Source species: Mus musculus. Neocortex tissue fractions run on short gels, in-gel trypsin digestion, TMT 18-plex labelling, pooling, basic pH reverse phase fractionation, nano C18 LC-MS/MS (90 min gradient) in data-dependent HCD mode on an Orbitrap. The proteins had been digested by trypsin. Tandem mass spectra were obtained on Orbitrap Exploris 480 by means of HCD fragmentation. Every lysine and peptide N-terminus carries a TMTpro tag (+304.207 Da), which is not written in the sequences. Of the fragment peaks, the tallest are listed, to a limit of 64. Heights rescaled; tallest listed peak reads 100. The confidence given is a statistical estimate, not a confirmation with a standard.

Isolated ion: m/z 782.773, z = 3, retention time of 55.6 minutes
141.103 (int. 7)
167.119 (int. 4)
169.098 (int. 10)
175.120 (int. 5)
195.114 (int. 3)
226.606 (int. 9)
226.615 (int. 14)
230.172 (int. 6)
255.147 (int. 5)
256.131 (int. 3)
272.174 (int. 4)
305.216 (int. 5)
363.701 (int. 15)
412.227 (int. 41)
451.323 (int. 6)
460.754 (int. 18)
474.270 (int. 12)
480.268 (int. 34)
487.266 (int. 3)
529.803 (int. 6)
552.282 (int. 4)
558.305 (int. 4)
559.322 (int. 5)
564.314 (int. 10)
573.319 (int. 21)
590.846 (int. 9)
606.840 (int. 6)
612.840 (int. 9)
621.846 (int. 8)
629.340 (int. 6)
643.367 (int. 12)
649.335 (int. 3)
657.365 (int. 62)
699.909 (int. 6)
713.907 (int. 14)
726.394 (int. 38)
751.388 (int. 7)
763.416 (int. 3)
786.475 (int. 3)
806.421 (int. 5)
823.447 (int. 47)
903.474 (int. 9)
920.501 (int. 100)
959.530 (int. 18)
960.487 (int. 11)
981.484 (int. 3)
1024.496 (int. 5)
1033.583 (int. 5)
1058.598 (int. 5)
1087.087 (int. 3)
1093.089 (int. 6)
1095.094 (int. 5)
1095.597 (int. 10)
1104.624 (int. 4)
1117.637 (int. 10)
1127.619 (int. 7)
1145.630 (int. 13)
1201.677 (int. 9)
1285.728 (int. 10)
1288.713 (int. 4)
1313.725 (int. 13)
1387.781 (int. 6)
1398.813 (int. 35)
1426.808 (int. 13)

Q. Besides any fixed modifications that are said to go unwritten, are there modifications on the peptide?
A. No, there is none to report.

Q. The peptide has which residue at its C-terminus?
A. Arginine [R].

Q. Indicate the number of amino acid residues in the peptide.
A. 21 residues long.

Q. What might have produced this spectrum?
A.
1. ARPAGSDVSPALPPPAASQPR	confident, 99%

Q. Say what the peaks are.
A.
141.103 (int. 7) [int(PA-28)]
167.119 (int. 4) [int(PP-28)]
169.098 (int. 10) [int(PA)]
175.120 (int. 5) [y1]
195.114 (int. 3) [int(PP)]
226.606 (int. 9) [unassigned]
226.615 (int. 14) [unassigned]
230.172 (int. 6) [unassigned]
255.147 (int. 5) [y2-17]
256.131 (int. 3) [int(SPA)]
272.174 (int. 4) [y2]
305.216 (int. 5) [cleaved tag]
363.701 (int. 15) [y7^2]
412.227 (int. 41) [y8^2]
451.323 (int. 6) [unassigned]
460.754 (int. 18) [y9^2]
474.270 (int. 12) [unassigned]
480.268 (int. 34) [b7^2]
487.266 (int. 3) [y4]
529.803 (int. 6) [b8^2]
552.282 (int. 4) [int(PPAASQ)]
558.305 (int. 4) [y5]
559.322 (int. 5) [unassigned]
564.314 (int. 10) [b9-18^2]
573.319 (int. 21) [b9^2]
590.846 (int. 9) [unassigned]
606.840 (int. 6) [unassigned]
612.840 (int. 9) [b10-18^2]
621.846 (int. 8) [b10^2]
629.340 (int. 6) [y6]
643.367 (int. 12) [unassigned]
649.335 (int. 3) [unassigned]
657.365 (int. 62) [b11^2]
699.909 (int. 6) [unassigned]
713.907 (int. 14) [b12^2]
726.394 (int. 38) [y7]
751.388 (int. 7) [unassigned]
763.416 (int. 3) [unassigned]
786.475 (int. 3) [unassigned]
806.421 (int. 5) [y8-17]
823.447 (int. 47) [y8]
903.474 (int. 9) [y9-17]
920.501 (int. 100) [y9]
959.530 (int. 18) [b7]
960.487 (int. 11) [unassigned]
981.484 (int. 3) [unassigned]
1024.496 (int. 5) [unassigned]
1033.583 (int. 5) [y10]
1058.598 (int. 5) [b8]
1087.087 (int. 3) [unassigned]
1093.089 (int. 6) [unassigned]
1095.094 (int. 5) [unassigned]
1095.597 (int. 10) [unassigned]
1104.624 (int. 4) [y11]
1117.637 (int. 10) [a9]
1127.619 (int. 7) [b9-18]
1145.630 (int. 13) [b9]
1201.677 (int. 9) [y12]
1285.728 (int. 10) [a11]
1288.713 (int. 4) [y13]
1313.725 (int. 13) [b11]
1387.781 (int. 6) [y14]
1398.813 (int. 35) [a12]
1426.808 (int. 13) [b12]

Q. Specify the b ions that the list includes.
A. b7, b8, b9, b10, b11 and b12.

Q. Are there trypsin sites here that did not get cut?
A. Zero missed sites.